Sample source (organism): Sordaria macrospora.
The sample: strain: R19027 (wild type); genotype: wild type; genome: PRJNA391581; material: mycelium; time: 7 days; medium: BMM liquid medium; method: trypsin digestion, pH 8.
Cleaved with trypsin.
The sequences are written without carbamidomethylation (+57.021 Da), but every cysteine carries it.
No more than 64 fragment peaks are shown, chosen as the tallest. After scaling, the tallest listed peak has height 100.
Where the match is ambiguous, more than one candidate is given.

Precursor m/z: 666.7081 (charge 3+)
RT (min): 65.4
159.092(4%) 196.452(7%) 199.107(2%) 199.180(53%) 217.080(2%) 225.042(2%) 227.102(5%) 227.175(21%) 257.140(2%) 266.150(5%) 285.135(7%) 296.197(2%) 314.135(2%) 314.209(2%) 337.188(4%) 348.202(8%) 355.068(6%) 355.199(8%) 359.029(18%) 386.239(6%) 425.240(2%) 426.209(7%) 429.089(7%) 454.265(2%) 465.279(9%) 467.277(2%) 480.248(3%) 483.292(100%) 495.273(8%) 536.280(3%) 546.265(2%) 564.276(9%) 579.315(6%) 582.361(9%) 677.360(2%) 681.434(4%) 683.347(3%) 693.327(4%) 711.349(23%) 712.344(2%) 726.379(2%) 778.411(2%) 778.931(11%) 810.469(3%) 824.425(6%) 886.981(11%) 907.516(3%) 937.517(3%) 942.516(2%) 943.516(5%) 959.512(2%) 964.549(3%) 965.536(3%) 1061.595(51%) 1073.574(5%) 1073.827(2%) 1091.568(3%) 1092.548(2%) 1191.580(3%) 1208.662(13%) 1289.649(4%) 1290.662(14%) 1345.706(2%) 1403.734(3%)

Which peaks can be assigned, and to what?
386.24 (y4); 483.29 (y5); 582.36 (y6); 681.43 (y7); 810.47 (y8); 907.52 (y9); 454.27 (y9++); 964.55 (y10); 1061.60 (y11); 1208.66 (y12); 1345.71 (y13); 227.18 (b2); 314.21 (b3); 937.52 (b8); 1091.57 (b10); 296.20 (b3-H2O); 425.24 (b4-H2O); 1073.57 (b10-H2O); 199.18 (a2); 199.11 (internal EP-CO); 217.08 (internal SE); 227.10 (internal EP); 257.14 (internal HF-CO); 266.15 (internal PPA); 285.14 (internal HF); 314.14 (internal SEP); 337.19 (internal PPAA); 348.20 (internal PLH); 480.25 (internal PGPEV); 495.27 (internal PLHF); 579.32 (internal PGPEVV)

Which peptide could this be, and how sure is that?
ILSEPLHFPGPEVVPPAAK
Assignment confidence: very high

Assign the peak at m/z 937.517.
m/z 937.517 corresponds to b8, i.e. the first 8 residues (ILSEPLHF), charge 1+.

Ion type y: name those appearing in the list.
y4, y5, y6, y7, y8, y9, y10, y11, y12 and y13.